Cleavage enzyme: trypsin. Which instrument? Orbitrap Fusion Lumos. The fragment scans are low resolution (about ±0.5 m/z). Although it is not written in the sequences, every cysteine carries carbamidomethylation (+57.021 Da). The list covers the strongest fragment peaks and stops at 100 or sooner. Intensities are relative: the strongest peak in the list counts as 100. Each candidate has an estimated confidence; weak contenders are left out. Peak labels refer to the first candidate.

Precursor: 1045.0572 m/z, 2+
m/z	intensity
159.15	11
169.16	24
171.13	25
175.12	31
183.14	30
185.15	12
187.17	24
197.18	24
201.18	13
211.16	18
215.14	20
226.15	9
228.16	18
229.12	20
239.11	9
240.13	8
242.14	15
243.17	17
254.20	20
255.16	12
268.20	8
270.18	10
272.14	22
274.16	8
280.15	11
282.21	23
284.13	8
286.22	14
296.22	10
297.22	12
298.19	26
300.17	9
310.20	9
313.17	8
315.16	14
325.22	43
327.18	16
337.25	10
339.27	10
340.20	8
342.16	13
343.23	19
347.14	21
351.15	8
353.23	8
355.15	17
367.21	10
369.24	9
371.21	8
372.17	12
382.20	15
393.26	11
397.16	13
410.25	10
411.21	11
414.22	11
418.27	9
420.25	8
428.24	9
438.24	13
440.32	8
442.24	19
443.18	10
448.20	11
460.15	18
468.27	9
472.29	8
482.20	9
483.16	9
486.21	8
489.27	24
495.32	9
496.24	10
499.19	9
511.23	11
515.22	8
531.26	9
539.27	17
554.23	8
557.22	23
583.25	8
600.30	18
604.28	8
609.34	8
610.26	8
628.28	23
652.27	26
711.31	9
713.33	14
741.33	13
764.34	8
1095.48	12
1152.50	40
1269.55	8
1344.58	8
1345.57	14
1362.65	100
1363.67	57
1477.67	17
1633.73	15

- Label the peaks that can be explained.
  * 175.12 = y1 +R
* 489.27 = y3 +WK
* 652.27 = y4 +Y
* 1095.48 = y9
* 1152.50 = y10 +G
* 1362.65 = y12 +PL
* 1477.67 = y13 +D
* 1633.73 = y15 +GV
* 242.14 = b3 +AGL
* 343.23 = b4 +T
* 472.29 = y3-NH3
* 764.34 = y5-NH3
* 325.22 = b4-H2O
* 438.24 = b5-H2O
* 495.32 = b6-H2O
* 315.16 = a4
* 428.24 = a5
* 159.15 = imm(W)
* 1363.67 = y12 13C

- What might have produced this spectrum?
  AGLTLGVDPLGGSGIEYWKR
ID confidence: almost certain, 99%

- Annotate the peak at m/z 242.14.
  m/z 242.14: b3, the first 3 residues (AGL), charge 1+.